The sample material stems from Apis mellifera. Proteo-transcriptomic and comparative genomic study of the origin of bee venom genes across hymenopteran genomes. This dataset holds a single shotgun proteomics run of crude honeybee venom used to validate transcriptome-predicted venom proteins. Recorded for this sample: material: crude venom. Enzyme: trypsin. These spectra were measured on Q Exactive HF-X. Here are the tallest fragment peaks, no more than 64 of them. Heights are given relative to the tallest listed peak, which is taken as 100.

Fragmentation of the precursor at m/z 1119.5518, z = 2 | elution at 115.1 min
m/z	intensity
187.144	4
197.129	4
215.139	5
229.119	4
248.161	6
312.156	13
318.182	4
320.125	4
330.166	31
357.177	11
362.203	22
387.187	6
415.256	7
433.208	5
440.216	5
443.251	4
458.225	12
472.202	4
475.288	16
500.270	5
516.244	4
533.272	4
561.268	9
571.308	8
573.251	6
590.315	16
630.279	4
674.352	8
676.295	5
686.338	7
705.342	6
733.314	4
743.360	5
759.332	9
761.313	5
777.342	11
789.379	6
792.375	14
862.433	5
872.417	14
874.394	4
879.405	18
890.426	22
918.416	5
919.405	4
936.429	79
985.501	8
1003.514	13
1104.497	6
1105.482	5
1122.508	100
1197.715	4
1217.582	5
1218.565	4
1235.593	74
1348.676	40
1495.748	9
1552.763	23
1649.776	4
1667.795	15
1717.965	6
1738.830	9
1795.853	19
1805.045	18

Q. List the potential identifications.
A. ITDLGADGFIIWGSSDDINTK
ID confidence: firm, 99%
Could also be: none

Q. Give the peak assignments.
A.
a2 187.144
b2-H2O 197.129
b2 215.139
int(DL) 229.119
y2 248.161
b3-H2O 312.156
int(GFI) 318.182
int(DGF) 320.125
b3 330.166
int(DLGA) 357.177
y3 362.203
int(TDLG) 387.187
a4 415.256
int(DGFI) 433.208
b4 443.251
y4 475.288
b5 500.270
b6 571.308
y5 590.315
b7 686.338
y6 705.342
b8 743.360
y7 792.375
a9 862.433
b9-H2O 872.417
y8 879.405
b9 890.426
y9-H2O 918.416
y9-NH3 919.405
y9 936.429
b10-H2O 985.501
b10 1003.514
y10-H2O 1104.497
y10-NH3 1105.482
y10 1122.508
y11-H2O 1217.582
y11-NH3 1218.565
y11 1235.593
y12 1348.676
y13 1495.748
y14 1552.763
y15-H2O 1649.776
y15 1667.795
y16 1738.830
y17 1795.853

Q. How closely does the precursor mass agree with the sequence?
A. The calculated value is m/z 1119.5499, and the resulting error is +1.7 ppm.